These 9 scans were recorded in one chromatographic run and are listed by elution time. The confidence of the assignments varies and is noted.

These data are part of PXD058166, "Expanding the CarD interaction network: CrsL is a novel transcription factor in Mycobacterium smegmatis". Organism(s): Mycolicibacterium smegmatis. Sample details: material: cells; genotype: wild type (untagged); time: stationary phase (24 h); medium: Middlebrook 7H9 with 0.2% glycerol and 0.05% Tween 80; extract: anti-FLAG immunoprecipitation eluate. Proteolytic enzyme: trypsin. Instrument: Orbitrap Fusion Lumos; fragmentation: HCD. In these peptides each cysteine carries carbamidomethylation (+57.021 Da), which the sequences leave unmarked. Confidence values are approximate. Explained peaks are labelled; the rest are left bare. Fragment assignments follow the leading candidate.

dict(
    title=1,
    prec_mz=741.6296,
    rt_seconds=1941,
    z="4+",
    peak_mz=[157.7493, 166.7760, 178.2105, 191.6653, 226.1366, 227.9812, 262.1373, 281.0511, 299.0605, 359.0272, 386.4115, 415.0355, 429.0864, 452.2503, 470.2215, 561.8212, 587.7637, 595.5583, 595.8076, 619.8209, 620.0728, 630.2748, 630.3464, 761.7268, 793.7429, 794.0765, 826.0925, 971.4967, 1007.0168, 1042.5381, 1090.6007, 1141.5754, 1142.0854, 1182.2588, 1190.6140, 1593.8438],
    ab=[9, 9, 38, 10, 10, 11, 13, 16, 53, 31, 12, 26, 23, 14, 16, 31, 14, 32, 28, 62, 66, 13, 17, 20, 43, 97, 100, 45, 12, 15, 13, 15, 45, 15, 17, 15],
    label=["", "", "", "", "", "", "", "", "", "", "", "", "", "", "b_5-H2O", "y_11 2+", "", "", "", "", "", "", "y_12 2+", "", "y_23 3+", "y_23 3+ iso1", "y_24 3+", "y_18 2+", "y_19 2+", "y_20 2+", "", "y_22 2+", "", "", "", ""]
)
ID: LTDSAPPPTAAPSSFTYHPARPTPTIGGR
Assignment confidence: 90%
Runners-up: none

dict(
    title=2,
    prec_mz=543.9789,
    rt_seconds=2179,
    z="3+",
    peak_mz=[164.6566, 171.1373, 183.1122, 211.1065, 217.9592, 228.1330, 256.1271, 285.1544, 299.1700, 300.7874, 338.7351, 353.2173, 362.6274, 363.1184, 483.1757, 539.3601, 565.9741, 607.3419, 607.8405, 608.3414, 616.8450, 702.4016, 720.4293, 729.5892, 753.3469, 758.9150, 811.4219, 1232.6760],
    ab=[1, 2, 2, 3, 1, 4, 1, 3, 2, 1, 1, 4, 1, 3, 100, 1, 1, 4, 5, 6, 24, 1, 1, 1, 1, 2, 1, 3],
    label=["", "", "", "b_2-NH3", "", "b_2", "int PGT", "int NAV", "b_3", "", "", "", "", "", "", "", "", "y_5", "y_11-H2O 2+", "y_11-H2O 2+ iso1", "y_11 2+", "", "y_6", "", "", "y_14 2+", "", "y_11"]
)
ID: LNAVPGTEKLPYSLK
Assignment confidence: 90%
Runners-up: none

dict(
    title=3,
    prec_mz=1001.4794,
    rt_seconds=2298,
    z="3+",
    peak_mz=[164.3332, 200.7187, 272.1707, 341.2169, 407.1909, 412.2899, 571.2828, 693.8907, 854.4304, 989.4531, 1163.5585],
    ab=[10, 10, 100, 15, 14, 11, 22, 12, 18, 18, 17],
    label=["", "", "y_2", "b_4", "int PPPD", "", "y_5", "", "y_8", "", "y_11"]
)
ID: GAVIVVAAGNTGQDCSQNPPPDPSVPSDPR
Assignment confidence: 60%
Runners-up: none

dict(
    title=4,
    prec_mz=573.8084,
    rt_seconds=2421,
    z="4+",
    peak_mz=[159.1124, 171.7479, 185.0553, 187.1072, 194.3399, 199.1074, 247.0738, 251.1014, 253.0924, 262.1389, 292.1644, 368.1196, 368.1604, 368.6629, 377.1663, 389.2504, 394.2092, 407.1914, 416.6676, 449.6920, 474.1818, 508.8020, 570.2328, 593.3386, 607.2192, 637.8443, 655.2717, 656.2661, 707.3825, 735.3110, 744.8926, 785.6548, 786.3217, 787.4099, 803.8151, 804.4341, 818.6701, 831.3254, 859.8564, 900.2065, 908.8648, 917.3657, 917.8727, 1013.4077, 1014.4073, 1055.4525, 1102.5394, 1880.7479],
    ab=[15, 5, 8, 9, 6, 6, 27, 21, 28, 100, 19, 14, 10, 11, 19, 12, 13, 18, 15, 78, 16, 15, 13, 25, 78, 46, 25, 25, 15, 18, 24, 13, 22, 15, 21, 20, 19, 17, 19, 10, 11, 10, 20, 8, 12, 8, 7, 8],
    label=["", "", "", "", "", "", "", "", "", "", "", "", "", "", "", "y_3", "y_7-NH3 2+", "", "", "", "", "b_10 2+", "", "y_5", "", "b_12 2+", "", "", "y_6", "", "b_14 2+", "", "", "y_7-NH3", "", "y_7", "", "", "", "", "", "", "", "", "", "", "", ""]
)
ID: VAGRPAHITLEEVDPNGFTLR
Assignment confidence: 90%
Runners-up: none

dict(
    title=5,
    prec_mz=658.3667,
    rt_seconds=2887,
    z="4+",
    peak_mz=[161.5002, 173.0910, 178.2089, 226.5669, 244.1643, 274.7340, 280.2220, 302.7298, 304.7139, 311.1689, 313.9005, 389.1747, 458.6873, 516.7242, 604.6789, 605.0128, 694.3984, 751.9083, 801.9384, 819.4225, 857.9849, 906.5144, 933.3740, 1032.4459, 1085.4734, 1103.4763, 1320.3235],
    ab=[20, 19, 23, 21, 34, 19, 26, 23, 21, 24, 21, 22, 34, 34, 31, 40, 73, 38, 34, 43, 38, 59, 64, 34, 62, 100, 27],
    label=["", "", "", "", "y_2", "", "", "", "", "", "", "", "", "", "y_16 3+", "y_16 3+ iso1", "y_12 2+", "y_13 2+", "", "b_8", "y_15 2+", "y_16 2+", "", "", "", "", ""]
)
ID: SPTYIGSLPLVDPVAEKTNKYLPK
Assignment confidence: 60%
Runners-up: none

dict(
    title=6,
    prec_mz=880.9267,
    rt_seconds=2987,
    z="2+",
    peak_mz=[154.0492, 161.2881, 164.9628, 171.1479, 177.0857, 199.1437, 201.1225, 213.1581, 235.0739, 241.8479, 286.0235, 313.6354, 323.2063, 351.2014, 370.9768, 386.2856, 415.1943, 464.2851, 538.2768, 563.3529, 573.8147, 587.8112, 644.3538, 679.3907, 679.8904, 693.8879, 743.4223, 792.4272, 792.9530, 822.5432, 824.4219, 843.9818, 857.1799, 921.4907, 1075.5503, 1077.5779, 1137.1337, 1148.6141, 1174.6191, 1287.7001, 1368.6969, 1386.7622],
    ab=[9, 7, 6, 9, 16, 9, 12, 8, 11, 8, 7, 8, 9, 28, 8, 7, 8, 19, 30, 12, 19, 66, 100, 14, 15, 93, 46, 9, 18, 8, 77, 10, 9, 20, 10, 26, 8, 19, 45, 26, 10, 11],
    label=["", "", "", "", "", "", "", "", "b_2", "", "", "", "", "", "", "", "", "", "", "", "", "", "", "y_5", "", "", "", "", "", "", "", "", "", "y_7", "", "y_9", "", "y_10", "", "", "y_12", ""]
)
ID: SM(+15.99)ASGYAGVQNPLFFR
Assignment confidence: 90%
Runners-up: none

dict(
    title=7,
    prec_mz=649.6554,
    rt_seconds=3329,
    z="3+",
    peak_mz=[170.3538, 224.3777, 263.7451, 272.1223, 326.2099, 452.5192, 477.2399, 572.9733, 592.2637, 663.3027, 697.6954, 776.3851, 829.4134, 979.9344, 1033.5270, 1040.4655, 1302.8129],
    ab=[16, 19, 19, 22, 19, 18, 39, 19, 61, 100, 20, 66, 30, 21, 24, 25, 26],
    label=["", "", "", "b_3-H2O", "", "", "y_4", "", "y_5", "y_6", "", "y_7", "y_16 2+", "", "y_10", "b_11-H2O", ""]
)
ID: STTPPALDMGSILADTSNR
Assignment confidence: 90%
Runners-up: none

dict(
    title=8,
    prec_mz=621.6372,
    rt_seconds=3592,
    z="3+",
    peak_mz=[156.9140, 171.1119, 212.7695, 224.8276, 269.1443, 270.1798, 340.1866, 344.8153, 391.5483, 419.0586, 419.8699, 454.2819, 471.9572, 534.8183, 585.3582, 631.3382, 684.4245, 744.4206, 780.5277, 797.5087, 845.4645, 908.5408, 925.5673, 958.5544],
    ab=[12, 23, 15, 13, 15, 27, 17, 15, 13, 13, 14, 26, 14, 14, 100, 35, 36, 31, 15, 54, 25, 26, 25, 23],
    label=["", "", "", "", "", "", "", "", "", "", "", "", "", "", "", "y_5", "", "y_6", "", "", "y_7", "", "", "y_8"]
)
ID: ADSSGDDTGVLTLDELVR
Assignment confidence: 60%
Runners-up: none
Likely also present: VAVIGTGASAIQIVPEIVK [z=3] - 171.1119 b_2, 270.1798 b_3, 585.3582 y_5, 684.4245 y_6, 797.5087 y_7, 925.5673 y_8

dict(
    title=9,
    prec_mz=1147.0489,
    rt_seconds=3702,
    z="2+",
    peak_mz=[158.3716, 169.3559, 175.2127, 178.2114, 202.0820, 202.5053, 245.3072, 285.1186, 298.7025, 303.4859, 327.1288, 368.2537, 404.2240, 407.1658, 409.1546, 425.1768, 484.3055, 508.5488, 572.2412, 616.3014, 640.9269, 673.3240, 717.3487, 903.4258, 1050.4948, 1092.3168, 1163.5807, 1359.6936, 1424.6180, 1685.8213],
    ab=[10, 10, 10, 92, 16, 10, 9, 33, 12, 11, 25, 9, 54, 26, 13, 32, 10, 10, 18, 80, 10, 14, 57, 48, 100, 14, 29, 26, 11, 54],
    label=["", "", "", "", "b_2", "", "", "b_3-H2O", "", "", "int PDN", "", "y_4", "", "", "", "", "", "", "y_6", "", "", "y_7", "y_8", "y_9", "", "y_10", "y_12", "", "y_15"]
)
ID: NSTFSAPDNPVIFWTPDTGAR
Assignment confidence: 90%
Runners-up: none